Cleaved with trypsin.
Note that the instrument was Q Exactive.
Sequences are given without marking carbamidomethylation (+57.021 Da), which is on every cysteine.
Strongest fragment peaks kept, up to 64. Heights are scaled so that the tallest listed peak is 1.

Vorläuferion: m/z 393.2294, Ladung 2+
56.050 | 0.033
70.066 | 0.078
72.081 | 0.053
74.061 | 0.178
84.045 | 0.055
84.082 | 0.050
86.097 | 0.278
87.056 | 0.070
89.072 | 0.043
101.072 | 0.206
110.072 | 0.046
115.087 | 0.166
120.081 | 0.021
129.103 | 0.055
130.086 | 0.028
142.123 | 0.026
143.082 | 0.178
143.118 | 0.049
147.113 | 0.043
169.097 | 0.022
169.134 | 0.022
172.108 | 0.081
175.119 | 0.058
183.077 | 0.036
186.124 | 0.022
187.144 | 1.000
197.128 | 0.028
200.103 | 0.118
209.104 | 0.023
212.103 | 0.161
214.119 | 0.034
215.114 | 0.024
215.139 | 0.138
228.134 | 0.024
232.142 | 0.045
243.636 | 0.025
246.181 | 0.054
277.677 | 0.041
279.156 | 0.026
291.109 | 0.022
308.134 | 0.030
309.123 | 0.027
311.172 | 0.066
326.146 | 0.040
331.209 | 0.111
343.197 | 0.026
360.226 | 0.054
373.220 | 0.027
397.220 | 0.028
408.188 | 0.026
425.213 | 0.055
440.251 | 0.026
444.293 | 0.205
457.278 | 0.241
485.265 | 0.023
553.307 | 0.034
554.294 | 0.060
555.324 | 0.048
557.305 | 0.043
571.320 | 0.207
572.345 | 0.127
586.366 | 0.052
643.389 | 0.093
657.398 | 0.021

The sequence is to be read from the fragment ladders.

At charge 2+, a precursor m/z of 393.2294 gives a neutral mass of 784.444 Da.

y ions in order from the C-terminus, measured from water plus a proton (19.018):
y1 147.113: +128.095 = K
y2 246.181: +99.068 = V
y3 360.226: +114.045 = N
y4 457.278: +97.052 = P
y5 571.320: +114.042 = N
Final y -> MH+: 214.13 = a gap that fits L/I + T (order open)

That gives [214.13 Da]NPNVK; these steps do not settle the rest.

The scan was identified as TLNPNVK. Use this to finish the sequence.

Gap 214.13 -> TL (214.132)
The peptide's calculated mass is 784.444 Da.

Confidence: near certain, 99%
Fragment annotation: 147.11 is y1; 246.18 is y2; 360.23 is y3; 457.28 is y4; 571.32 is y5; 215.14 is b2; 129.10 is y1-H2O; 130.09 is y1-NH3; 343.20 is y3-NH3; 440.25 is y4-NH3; 554.29 is y5-NH3; 197.13 is b2-H2O; 311.17 is b3-H2O; 74.06 is a1; 187.14 is a2; 186.12 is int. NV-CO; 212.10 is int. NP; 214.12 is int. NV; 228.13 is int. LN; 326.15 is int. NPN; 425.21 is int. NPNV; 70.07 is P immonium; 72.08 is V immonium; 84.08 is K-NH3 immonium; 86.10 is L/I immonium; 87.06 is N immonium